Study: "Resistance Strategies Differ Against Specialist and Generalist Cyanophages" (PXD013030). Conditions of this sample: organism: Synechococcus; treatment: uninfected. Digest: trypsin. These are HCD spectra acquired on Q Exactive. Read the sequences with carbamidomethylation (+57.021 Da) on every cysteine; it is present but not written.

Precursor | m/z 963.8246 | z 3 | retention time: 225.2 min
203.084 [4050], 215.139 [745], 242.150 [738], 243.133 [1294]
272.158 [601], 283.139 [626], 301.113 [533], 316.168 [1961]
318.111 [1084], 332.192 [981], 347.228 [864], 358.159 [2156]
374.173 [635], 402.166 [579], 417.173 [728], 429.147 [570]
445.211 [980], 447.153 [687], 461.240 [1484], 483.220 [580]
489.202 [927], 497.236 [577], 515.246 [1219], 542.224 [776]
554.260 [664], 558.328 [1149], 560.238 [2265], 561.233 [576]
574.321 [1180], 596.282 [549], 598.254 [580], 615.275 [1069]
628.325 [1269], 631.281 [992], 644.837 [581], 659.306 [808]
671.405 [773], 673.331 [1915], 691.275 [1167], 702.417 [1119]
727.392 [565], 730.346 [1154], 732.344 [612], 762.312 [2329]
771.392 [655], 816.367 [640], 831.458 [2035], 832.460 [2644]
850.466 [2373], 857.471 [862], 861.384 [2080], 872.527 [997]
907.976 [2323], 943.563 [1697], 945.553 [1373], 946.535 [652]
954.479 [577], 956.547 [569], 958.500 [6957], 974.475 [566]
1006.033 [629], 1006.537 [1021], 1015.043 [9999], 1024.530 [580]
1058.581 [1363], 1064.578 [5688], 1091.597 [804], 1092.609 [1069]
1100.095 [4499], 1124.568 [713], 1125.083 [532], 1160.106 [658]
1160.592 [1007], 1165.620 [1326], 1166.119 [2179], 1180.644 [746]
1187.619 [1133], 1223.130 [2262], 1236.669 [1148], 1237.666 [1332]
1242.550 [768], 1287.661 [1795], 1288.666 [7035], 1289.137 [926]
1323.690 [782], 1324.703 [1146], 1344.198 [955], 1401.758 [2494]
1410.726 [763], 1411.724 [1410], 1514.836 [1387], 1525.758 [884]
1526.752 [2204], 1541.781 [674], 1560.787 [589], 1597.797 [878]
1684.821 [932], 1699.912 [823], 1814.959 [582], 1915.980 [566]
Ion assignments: y3 at 332.192; y4 at 461.240; y5 at 574.321; y6 at 702.417; y8 at 872.527; y9 at 943.563; y10 at 1058.581; y11 at 1187.619; y12 at 1288.666; y12^2 at 644.837; y13 at 1401.758; y14 at 1514.836; y16 at 1699.912; y16^2 at 850.466; y17 at 1814.959; y17^2 at 907.976; y18 at 1915.980; y18^2 at 958.500; y19^2 at 1015.043; y20^2 at 1064.578; y21^2 at 1100.095; y22^2 at 1165.620; y23^2 at 1223.130; y24^2 at 1287.661; y25^2 at 1344.198; b2 at 203.084; b3 at 316.168; b4 at 445.211; b5 at 560.238; b6 at 691.275; b7 at 762.312; b8 at 861.384; b9 at 974.475; y19-H2O^2 at 1006.033; y19-NH3^2 at 1006.537; y21-NH3^2 at 1091.597; b5-H2O at 542.224; b16-H2O at 1684.821; internal-LT at 215.139; internal-QL at 242.150; internal-LE at 243.133; internal-N(+0.98)GQ at 301.113; internal-DMA at 318.111; internal-LED at 358.159; internal-MLE at 374.173; internal-EDMA at 447.153; internal-MLED at 489.202; y22^2 13C at 1166.119
ID: AMLEDMAVLTN(+0.98)GQLITEDAGLKLENAK - confident, 99%
Backbone bonds with an ion: 21 of 26
Precursor neutral mass: 2888.452 Da
Stretches of unproven order: A1-M2, G12-Q13, G20-L21, N25-K27